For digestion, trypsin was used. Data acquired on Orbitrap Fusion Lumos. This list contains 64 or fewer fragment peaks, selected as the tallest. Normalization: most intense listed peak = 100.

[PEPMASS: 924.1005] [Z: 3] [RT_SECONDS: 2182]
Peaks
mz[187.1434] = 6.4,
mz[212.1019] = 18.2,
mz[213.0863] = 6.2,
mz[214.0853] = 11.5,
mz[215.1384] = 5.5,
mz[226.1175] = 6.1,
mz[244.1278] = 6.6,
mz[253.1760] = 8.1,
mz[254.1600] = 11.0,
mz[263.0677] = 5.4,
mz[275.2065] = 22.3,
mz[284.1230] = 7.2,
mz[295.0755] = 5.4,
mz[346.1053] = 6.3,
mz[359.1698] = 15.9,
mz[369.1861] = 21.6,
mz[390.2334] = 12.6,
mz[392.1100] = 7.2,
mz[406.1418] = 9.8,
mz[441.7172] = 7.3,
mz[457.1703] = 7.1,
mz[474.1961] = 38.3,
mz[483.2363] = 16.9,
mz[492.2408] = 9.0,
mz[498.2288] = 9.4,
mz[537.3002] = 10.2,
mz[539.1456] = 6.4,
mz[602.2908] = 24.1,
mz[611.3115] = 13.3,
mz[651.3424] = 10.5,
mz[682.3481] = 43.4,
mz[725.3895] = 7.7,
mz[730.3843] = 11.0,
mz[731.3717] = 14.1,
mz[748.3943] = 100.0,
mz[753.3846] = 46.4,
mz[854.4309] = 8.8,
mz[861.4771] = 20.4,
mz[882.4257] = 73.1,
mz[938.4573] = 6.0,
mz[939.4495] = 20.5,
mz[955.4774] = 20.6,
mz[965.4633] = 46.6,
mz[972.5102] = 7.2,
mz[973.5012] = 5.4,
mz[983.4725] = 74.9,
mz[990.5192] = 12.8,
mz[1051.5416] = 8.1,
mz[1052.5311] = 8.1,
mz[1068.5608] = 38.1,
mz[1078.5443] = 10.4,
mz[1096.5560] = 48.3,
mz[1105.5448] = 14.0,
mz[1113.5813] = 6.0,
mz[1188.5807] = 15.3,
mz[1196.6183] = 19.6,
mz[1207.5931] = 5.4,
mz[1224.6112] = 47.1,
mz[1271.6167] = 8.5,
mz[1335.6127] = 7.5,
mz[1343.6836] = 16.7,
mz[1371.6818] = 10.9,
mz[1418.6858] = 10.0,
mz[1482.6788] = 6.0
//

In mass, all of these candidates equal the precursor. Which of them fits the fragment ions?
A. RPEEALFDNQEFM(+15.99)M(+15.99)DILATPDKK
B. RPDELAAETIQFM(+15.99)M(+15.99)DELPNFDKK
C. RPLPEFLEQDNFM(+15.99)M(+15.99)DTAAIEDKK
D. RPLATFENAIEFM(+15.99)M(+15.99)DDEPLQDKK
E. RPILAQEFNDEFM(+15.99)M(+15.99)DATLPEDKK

Answer: B
The b and y ion matches total 3 for A, 21 for B, 4 for C, 4 for D and 3 for E.

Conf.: almost certain
Marked peaks: y6 = 748.3943; b9 = 983.4725; b8 = 882.4257; b10 = 1096.5560; b11 = 1224.6112; b9-18 = 965.4633; b7 = 753.3846; b6 = 682.3481; int. PNFD = 474.1961; a10 = 1068.5608; int. PNFDK = 602.2908; y2 = 275.2065; b3 = 369.1861; a9 = 955.4774; y7 = 861.4771; a11 = 1196.6183; int. PN = 212.1019; b9-18(2+) = 483.2363; a12 = 1343.6836; int. PNF = 359.1698; y10-64 = 1188.5807; y6-17 = 731.3717; y9 = 1105.5448; b5 = 611.3115; y8 = 990.5192; y3 = 390.2334; b2 = 254.1600; y6-18 = 730.3843; b12 = 1371.6818; y5 = 651.3424; b10-18 = 1078.5443; y4 = 537.3002; b4 = 498.2288; b9(2+) = 492.2408; a8 = 854.4309; a7 = 725.3895; y11-64 = 1335.6127; b8(2+) = 441.7172; int. M(+15.99)DE = 392.1100; y8-18 = 972.5102; int. DK = 244.1278; int. M(+15.99)M(+15.99)DE = 539.1456; int. TI-28 = 187.1434; int. PD = 213.0863; y12-64 = 1482.6788; int. TI = 215.1384; b11-17 = 1207.5931; int. M(+15.99)M(+15.99) = 295.0755; y8-17 = 973.5012; int. M(+15.99)D = 263.0677